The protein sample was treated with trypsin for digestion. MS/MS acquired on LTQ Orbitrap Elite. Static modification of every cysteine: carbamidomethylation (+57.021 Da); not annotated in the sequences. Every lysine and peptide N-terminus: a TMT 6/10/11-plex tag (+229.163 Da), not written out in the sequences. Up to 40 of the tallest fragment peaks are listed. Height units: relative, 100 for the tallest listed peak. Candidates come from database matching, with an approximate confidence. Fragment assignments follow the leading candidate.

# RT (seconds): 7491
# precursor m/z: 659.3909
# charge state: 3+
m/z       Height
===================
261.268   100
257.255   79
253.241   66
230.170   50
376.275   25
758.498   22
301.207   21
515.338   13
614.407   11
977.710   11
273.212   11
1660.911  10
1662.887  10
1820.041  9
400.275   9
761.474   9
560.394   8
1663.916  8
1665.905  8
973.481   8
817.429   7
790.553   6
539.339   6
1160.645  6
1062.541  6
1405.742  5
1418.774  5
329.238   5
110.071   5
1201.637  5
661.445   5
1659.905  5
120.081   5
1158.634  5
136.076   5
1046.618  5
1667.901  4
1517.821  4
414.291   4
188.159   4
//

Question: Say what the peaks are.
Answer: imm F (120.08), cleaved tag (230.17), a1+ (273.21), b1+ (301.21), y1+ (376.28), b2+ (414.29), b3+ (515.34), y3+ (560.39), b4+ (614.41), y4+ (661.45), y5+ (758.50), b5+ (761.47), b9-NH3+ (1201.64)

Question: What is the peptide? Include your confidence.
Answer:
- AITVFGERDPTAIK [0.99]